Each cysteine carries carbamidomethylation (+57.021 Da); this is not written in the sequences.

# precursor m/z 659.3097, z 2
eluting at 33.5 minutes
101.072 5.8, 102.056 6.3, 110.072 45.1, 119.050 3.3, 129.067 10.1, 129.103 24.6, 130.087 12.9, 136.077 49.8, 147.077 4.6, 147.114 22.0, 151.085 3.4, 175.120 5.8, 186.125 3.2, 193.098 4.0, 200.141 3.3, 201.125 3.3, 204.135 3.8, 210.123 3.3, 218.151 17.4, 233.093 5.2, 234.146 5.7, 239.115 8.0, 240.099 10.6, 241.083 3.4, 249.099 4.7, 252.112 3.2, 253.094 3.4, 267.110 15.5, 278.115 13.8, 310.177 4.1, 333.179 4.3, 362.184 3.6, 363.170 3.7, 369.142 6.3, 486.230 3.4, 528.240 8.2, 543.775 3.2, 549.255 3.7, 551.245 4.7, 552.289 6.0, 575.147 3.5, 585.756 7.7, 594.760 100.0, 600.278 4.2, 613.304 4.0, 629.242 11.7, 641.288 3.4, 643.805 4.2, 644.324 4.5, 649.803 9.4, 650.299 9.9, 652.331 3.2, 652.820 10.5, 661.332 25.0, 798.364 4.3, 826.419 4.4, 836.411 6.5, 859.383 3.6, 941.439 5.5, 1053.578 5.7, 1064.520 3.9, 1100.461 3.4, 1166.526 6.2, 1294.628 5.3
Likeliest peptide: YNVDHNEIDAK (99%)
Mods: none
Matched intensity: 37%
Bonds covered: 6 of 10
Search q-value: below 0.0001
Protein: Ecm29p (ECM29, A0A1D8PKU7)
Protein positions: 1343-1353
Protein's organism: Candida albicans
Matched peaks:
147.114 → y1
218.151 → y2
333.179 → y3
826.419 → y7
941.439 → y8
278.115 → b2
1100.461 → b9
129.103 → y1-H2O
130.087 → y1-NH3
200.141 → y2-H2O
201.125 → y2-NH3
650.299 → p-H2O++
102.056 → immonium E
110.072 → immonium H
136.077 → immonium Y

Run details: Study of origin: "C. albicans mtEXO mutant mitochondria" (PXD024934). The sample comes from Candida albicans. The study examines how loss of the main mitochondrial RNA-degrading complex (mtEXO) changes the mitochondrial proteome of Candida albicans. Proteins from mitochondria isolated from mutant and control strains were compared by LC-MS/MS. Sample details: material: isolated mitochondria; extract: FASP trypsin digest. The proteins had been digested by trypsin. Instrument: LTQ Orbitrap Elite, HCD.